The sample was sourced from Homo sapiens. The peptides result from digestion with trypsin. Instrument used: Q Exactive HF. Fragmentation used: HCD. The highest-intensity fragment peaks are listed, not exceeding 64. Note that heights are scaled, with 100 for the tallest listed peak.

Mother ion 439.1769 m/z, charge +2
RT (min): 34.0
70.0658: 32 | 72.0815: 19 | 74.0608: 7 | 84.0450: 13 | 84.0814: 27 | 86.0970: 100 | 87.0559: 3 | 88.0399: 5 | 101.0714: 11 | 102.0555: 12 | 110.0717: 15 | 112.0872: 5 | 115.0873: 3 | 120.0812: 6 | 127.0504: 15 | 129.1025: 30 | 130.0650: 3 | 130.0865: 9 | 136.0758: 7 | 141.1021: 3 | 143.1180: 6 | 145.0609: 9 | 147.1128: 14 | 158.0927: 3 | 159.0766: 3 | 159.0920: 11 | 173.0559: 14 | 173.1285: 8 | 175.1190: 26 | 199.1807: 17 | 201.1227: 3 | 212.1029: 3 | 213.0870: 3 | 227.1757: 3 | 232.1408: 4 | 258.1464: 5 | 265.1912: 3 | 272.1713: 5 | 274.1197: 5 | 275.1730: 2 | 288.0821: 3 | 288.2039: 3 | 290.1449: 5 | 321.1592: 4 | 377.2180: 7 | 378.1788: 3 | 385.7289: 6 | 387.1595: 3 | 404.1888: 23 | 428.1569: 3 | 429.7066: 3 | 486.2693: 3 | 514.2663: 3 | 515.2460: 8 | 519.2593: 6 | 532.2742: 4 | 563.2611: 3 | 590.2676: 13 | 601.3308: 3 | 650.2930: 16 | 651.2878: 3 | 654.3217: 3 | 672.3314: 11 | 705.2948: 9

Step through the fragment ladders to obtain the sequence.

For the precursor at m/z 439.1769 in charge state 2+, the neutral mass is 876.339 Da.

y ladder, read from the C-terminal end, beginning with water plus a proton (19.018):
y1 175.1190: +156.1012 = R
y2 290.1449: +115.0259 = D
y3 404.1888: +114.0439 = N
y4 590.2676: +186.0788 = W
y5 705.2948: +115.0272 = D
Mass difference, last y ion to MH+: 172.05 = a mass that would fit D + G

Start at 1.007 (a proton) and follow the b series from the N-terminus:
b2 173.0559: +172.0486 = a mass that would fit D + G
b3 288.0821: +115.0262 = D

Putting the steps together: <gap 172.0486>DWNDR. This is not a full sequence.

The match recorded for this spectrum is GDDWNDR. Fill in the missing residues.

172.0486 = GD (calculated 172.048)
The peptide's calculated mass is 876.336 Da.

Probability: 0.98
Explained peaks: y(1) = 175.1190, y(3) = 404.1888, b(2) = 173.0559, y(4) = 590.2676, W immonium = 159.0920, a(2) = 145.0609, y(5) = 705.2948, y(2) = 290.1449, D immonium = 88.0399, R-17 immonium = 112.0872, y(1)-17 = 158.0927, N immonium = 87.0559, y(3)-17 = 387.1595, b(3) = 288.0821